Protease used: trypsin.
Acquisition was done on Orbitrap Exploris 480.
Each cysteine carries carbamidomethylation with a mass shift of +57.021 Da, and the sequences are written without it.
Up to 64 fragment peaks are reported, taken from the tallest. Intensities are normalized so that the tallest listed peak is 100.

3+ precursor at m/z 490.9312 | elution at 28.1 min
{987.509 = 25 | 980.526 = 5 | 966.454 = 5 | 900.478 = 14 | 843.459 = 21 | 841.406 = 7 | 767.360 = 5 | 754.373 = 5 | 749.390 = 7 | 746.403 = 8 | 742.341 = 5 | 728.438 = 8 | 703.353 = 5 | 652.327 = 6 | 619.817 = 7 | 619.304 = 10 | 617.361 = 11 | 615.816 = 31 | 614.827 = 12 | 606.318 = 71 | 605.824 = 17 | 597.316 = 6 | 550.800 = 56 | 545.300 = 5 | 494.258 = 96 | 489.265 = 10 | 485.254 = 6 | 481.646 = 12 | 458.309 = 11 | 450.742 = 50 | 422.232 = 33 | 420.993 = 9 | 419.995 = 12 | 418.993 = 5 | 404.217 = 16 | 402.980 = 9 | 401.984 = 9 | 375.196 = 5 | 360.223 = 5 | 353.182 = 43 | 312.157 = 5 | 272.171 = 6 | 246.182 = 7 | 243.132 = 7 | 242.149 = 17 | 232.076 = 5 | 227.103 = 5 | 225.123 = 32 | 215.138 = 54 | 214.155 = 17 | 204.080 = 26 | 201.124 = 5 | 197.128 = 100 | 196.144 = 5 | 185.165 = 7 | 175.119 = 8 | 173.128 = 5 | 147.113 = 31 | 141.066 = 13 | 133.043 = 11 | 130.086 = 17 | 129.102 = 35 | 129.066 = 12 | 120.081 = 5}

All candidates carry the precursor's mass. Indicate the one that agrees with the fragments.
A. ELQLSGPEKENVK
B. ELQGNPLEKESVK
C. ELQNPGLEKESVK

Choice A, ELQLSGPEKENVK. Match counts for b and y ions: 15 for A, 5 for B and 5 for C.

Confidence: firm
Fragment matches:
- y1-H2O, 129.10
- y1-NH3, 130.09
- y1, 147.11
- internal-LS-CO, 173.13
- internal-LS, 201.12
- internal-LQ-CO, 214.16
- a2, 215.14
- b2-H2O, 225.12
- internal-PE, 227.10
- internal-LQ, 242.15
- b2, 243.13
- y2, 246.18
- b3-H2O, 353.18
- y3, 360.22
- y7++, 422.23
- y8++, 450.74
- prec-NH3+++, 485.25
- y4, 489.27
- y9++, 494.26
- y10++, 550.80
- y11-H2O++, 605.82
- y11-NH3++, 606.32
- y11++, 614.83
- y5, 617.36
- y6, 746.40
- y7, 843.46
- y8, 900.48
- y9, 987.51